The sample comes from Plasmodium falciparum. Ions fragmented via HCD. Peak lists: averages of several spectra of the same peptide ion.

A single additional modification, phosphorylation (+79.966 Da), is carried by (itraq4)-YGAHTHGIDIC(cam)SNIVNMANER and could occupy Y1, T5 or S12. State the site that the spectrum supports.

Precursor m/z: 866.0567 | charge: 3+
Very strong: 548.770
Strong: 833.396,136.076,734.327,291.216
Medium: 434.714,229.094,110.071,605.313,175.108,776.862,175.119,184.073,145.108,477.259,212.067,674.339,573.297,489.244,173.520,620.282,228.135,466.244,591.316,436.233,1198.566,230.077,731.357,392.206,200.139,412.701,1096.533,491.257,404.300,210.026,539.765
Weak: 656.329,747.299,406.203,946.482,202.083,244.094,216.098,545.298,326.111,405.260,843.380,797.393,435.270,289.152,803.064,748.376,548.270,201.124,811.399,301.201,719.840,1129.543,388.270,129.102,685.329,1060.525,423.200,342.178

S12 fits b7++ at 434.714, b9++ at 548.770 and b10++ at 605.313; the alternative, T5, fails to. Agreement with b7++ at 434.714, b9++ at 548.770 and b10++ at 605.313 is found for S12 but not for Y1. The modification is on S12: (itraq4)-YGAHTHGIDIC(cam)S(ph)NIVNMANER.

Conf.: 99%
Labelled peaks:
175.119	y1 +R
489.244	y4 +ANE
620.282	y5 +M
734.327	y6 +N
833.396	y7 +V
946.482	y8 +I
1060.525	y9 +N
436.233	b3 +(itraq4)-YGA
573.297	b4 +H
674.339	b5 +T
811.399	b6 +H
406.203	b6++
434.714	b7++ +G
491.257	b8++ +I
1096.533	b9 +D
548.770	b9++
605.313	b10++ +I
685.329	b11++ +C(cam)
1129.543	y10-H3PO4
656.329	b5-H2O
539.765	b9-H2O++
719.840	b12-H3PO4++
776.862	b13-H3PO4++
545.298	a4
200.139	internal NI-CO
216.098	internal NE-CO
228.135	internal NI
244.094	internal NE
423.200	internal HGID
110.071	imm H
136.076	imm Y
145.108	intact tag